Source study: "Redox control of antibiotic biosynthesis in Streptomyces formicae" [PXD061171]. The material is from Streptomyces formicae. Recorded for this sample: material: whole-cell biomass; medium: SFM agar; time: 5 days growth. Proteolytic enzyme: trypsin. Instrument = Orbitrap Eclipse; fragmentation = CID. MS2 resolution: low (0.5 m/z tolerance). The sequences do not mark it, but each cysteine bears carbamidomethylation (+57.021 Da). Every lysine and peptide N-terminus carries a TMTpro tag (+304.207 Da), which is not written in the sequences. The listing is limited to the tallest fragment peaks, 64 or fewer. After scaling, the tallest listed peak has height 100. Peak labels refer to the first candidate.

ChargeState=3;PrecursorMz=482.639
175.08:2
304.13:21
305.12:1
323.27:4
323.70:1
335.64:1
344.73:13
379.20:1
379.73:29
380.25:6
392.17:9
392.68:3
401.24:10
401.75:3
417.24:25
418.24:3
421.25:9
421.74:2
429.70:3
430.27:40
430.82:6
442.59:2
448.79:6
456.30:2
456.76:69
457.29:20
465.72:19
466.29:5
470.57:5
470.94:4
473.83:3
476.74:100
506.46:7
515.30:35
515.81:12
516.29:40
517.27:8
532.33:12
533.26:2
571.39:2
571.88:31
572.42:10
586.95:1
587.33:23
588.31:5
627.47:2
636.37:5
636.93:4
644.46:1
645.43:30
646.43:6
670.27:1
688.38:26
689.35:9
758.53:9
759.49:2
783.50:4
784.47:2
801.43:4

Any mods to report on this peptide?
None to report.

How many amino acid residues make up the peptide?
Number of residues: 11.

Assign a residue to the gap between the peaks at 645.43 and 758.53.
That is a gap of 113.10, so it matches leucine or isoleucine (L/I) (residue mass 113.08).

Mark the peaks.
- 476.74: precursor-H2O³⁺
- 456.76: b7-H2O²⁺
- 516.29: y4
- 430.27: b6²⁺
- 515.30: b8²⁺
- 571.88: b9²⁺
- 645.43: b4
- 379.73: b5²⁺
- 688.38: y6
- 417.24: y3
- 587.33: y5
- 304.13: y2
- 465.72: b7²⁺
- 344.73: y6²⁺
- 532.33: b3
- 401.24: y7²⁺
- 758.53: b5
- 421.25: b6-H2O²⁺
- 689.35: y6+i
- 517.27: y4+i
- 506.46: b8-H2O²⁺
- 646.43: b4+i
- 448.79: y8-H2O²⁺
- 636.37: b10²⁺
- 588.31: y5+i
- 783.50: y7-H2O
- 801.43: y7
- 418.24: y3+i
- 759.49: b5+i
- 175.08: y1
- 533.26: b3+i
- 784.47: y7-H2O+i

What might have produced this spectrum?
VGALLTAVLER 99%

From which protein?
chorismate mutase (KY5_1659c, A0A291Q5B9), residues 24 to 34.

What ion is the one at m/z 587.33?
m/z 587.33 is assigned as y5, that is, the last 5 residues (AVLER), charge 1+.